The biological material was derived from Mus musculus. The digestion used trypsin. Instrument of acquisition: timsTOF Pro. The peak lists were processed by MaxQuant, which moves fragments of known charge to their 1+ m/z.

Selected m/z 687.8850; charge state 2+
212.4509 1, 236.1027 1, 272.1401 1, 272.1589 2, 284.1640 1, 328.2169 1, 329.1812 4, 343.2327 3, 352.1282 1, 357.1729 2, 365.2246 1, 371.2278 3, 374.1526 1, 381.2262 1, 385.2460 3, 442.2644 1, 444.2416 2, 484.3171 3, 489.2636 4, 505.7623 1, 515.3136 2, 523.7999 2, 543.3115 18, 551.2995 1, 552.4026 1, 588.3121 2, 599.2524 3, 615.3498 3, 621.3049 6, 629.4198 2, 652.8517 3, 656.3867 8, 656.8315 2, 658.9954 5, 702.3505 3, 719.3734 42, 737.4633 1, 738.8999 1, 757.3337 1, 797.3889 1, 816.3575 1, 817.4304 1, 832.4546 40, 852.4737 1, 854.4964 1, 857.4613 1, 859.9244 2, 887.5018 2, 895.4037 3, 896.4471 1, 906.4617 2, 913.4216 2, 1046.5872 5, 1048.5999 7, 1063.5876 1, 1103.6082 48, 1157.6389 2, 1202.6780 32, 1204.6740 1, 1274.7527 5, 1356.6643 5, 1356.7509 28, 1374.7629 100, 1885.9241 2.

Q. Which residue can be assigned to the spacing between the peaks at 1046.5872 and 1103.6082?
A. The residue mass of glycine (G) is 57.0215, which matches the gap of 57.0210.

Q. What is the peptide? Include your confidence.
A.
* TAVGK[hydroxyisobutyryl]IVMEAAAK 90%

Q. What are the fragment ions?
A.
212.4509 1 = n/a, 236.1027 1 = n/a, 272.1401 1 = n/a, 272.1589 2 = b3, 284.1640 1 = n/a, 328.2169 1 = n/a, 329.1812 4 = b4, 343.2327 3 = n/a, 352.1282 1 = n/a, 357.1729 2 = n/a, 365.2246 1 = n/a, 371.2278 3 = int VGK[hydroxyisobutyryl], 374.1526 1 = n/a, 381.2262 1 = n/a, 385.2460 3 = int GK[hydroxyisobutyryl]I, 442.2644 1 = int AVGK[hydroxyisobutyryl], 444.2416 2 = n/a, 484.3171 3 = n/a, 489.2636 4 = y5, 505.7623 1 = n/a, 515.3136 2 = a5, 523.7999 2 = y9^2, 543.3115 18 = b5, 551.2995 1 = n/a, 552.4026 1 = n/a, 588.3121 2 = n/a, 599.2524 3 = n/a, 615.3498 3 = n/a, 621.3049 6 = n/a, 629.4198 2 = n/a, 652.8517 3 = n/a, 656.3867 8 = n/a, 656.8315 2 = n/a, 658.9954 5 = n/a, 702.3505 3 = y7-17, 719.3734 42 = y7, 737.4633 1 = n/a, 738.8999 1 = n/a, 757.3337 1 = n/a, 797.3889 1 = n/a, 816.3575 1 = n/a, 817.4304 1 = n/a, 832.4546 40 = y8, 852.4737 1 = n/a, 854.4964 1 = n/a, 857.4613 1 = n/a, 859.9244 2 = n/a, 887.5018 2 = n/a, 895.4037 3 = n/a, 896.4471 1 = n/a, 906.4617 2 = n/a, 913.4216 2 = n/a, 1046.5872 5 = y9, 1048.5999 7 = n/a, 1063.5876 1 = n/a, 1103.6082 48 = y10, 1157.6389 2 = n/a, 1202.6780 32 = y11, 1204.6740 1 = n/a, 1274.7527 5 = n/a, 1356.6643 5 = n/a, 1356.7509 28 = n/a, 1374.7629 100 = p, 1885.9241 2 = n/a.